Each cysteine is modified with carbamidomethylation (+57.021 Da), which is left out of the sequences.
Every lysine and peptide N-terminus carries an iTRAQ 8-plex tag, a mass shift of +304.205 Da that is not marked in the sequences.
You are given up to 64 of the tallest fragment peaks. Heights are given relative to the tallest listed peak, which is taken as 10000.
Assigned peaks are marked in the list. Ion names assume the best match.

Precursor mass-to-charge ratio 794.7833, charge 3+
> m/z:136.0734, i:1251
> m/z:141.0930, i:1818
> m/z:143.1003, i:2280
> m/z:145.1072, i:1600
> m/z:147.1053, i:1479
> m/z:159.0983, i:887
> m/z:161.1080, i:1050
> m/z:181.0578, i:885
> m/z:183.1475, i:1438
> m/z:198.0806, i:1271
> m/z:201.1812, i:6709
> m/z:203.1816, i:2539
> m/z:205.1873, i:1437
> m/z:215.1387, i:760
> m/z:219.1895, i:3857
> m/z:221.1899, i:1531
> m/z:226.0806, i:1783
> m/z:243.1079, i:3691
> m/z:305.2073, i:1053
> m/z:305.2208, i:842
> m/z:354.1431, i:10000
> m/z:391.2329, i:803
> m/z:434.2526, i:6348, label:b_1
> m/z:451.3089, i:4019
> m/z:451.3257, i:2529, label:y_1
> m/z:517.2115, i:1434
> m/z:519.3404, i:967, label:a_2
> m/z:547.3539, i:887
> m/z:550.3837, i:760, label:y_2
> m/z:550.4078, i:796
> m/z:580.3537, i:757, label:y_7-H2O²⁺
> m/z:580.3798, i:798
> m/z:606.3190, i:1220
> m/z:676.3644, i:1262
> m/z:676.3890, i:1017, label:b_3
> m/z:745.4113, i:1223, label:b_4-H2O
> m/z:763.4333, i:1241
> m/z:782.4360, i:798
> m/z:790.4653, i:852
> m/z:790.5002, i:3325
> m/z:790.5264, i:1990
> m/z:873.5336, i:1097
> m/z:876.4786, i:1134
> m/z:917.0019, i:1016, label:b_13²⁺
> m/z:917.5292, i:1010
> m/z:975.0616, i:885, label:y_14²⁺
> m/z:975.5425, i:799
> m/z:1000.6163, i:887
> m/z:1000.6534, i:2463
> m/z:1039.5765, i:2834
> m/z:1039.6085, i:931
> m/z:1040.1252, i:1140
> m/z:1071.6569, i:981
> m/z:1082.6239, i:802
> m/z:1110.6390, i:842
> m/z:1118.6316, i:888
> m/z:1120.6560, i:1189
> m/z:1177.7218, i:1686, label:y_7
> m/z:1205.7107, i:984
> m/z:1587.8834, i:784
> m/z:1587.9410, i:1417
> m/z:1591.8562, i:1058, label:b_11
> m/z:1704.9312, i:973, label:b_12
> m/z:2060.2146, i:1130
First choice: ELESLTLDRETIQVK, probability 99%
Formula: C90[13C]14H180N26[15N]2O34
Mass error: -14.5 ppm
Explained intensity: 18%
Observed mass: 2381.328 Da
Stretches of unproven order: L2-E3, S4-D8, R9-T11

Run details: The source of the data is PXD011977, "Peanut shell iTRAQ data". This one is from Arachis hypogaea. Experimental condition: run type: fraction series; material: shell; extract: high-pH reversed-phase peptide fraction; itraq channels: mixed treatment conditions. The protease used was trypsin. Instrument | TripleTOF 5600.